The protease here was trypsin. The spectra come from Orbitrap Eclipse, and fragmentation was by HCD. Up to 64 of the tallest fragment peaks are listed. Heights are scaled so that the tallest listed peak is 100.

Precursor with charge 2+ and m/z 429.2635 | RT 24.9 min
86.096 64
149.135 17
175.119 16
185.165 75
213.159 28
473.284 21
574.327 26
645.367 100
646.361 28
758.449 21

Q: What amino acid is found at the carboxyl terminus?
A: The residue is arginine (R).

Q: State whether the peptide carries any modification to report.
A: No.

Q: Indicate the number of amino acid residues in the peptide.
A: 8 residues in total.

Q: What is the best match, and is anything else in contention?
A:
  VLATALNR | 99%

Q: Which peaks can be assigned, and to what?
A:
imm. L/I 86.096
y1 175.119
a2 185.165
b2 213.159
y4 473.284
y5 574.327
y6 645.367
y7 758.449

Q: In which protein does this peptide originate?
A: Enoyl reductase (ER) domain-containing protein (At4g21580, A0A178V300), residues 34 to 41 (other genes whose proteins hold it: 1).

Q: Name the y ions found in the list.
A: y1, y4, y5, y6 and y7.